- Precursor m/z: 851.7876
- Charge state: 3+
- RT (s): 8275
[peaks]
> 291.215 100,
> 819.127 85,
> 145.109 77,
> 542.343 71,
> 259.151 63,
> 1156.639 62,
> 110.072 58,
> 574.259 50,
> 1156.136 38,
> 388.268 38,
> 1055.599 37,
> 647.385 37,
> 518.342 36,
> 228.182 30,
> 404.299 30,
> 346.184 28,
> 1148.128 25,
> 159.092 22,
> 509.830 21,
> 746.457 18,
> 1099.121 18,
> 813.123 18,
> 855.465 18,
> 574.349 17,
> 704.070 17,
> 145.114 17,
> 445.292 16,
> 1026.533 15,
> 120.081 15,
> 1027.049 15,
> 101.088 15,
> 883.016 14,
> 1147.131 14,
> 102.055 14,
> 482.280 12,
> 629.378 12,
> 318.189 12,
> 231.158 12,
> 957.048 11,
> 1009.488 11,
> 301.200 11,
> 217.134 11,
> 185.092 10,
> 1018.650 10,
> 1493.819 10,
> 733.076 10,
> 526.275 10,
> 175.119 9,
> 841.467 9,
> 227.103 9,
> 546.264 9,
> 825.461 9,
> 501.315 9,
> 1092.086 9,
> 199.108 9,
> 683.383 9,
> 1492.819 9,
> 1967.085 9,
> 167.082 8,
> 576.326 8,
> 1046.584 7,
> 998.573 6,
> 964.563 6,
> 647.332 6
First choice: [+144.1021]-NSPTFK[+144.1021]S[+79.9663]FEEK[+144.1021]VENLK[+144.1021]
Match probability: 98%
PTMs: an iTRAQ 4-plex tag on the N-terminus, an iTRAQ 4-plex tag on K6, phosphorylation on S7, an iTRAQ 4-plex tag on K11 and an iTRAQ 4-plex tag on K16
Chemical formula: C101[13C]12H182N25[15N]4O35P
Calculated monoisotopic mass: 2552.3375 Da
Bond coverage: 10 of 15
Taxon: Mus musculus
Neutral mass: 2552.341 Da
Residues whose order the peaks leave open: P3-K6, S7-E9
Marked peaks: immonium E 102.055 | immonium F 120.081 | cleaved tag 145.109 | internal-SP-H2O 167.082 | internal-SP 185.092 | internal-PT 199.108 | a(1) 231.158 | b(1) 259.151 | y(1) 291.215 | a(2) 318.189 | b(2) 346.184 | y(2) 404.299 | b(6) 2+ 482.280 | y(3)-NH3 501.315 | y(6) 2+ 509.830 | y(3) 518.342 | b(4)-H2O 526.275 | y(7) 2+ 574.349 | y(4)-H2O 629.378 | y(4) 647.385 | y(5) 746.457 | p-H3PO4 3+ 819.127 | b(11)-H3PO4 2+ 855.465 | y(11)-H3PO4 2+ 883.016 | y(6) 1018.650 | b(14)-H3PO4 2+ 1026.533 | y(14)-H3PO4 2+ 1055.599 | y(15)-H3PO4 2+ 1099.121 | y(10)-H3PO4 1492.819 | y(10)-H3PO4 M+1 1493.819

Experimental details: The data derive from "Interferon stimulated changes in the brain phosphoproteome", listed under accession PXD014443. The sample was prepared from Mus musculus. The sample: material: primary astrocytes; extract: singly phosphorylated peptides; fraction: 2. Digestion protease: trypsin. Mass spectrometer used: Q Exactive.